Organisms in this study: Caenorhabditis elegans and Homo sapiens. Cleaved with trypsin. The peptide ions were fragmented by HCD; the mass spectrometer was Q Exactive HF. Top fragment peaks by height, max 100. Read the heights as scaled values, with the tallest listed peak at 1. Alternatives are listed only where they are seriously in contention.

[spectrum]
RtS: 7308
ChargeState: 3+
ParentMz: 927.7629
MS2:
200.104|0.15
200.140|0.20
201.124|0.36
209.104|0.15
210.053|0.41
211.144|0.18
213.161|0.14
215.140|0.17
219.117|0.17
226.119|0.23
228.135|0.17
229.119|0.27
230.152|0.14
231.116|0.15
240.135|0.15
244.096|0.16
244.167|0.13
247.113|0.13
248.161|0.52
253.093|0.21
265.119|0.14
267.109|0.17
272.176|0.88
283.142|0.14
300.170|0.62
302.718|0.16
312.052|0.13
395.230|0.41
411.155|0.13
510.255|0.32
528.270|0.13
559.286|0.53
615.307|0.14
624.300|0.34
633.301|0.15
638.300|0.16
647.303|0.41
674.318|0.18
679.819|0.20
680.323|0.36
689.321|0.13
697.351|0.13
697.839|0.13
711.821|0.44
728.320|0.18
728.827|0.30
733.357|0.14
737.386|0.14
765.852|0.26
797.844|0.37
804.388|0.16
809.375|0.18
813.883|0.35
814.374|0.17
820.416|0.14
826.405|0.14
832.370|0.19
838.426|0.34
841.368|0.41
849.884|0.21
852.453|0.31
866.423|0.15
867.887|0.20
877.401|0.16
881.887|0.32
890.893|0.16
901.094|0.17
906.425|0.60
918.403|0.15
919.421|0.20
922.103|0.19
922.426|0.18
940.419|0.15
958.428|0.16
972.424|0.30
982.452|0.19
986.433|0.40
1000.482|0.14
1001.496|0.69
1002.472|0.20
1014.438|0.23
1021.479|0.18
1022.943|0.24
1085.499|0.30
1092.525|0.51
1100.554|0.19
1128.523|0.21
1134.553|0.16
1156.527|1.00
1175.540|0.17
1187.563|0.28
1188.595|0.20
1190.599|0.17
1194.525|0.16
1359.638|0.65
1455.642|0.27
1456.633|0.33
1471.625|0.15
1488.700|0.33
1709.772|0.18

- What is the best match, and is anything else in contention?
  [Acetyl]-M[Oxidation]DPIREGEVAHEGDSVYTLNDFTK
Posterior probability: 99%
Could also be: none close

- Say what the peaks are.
  1156.53 (b(10)); 1001.50 (y(8)); 1359.64 (y(12)); 906.43 (precursor-CH4SO+++); 248.16 (y(2)); 711.82 (b(12)++); 647.30 (b(11)++); 841.37 (b(15)++); 395.23 (y(3)); 986.43 (b(8)); 797.84 (b(14)++); 680.32 (y(12)++); 838.43 (y(7)); 624.30 (y(5)); 1488.70 (y(13)); 881.89 (b(16)-H2O++); 510.26 (y(4)); 1085.50 (b(9)); 972.42 (b(17)++); 1022.94 (b(18)++); 1014.44 (b(18)-NH3++); 922.10 (precursor-NH3+++); 832.37 (b(15)-H2O++); 982.45 (y(18)-H2O++); 1100.55 (y(9)); 922.43 (b(8)-CH4SO); 958.43 (a(8)); 638.30 (b(11)-H2O++); 890.89 (b(16)++); 820.42 (y(7)-H2O); 737.39 (y(6)); 826.41 (y(22)+++); 230.15 (y(2)-H2O)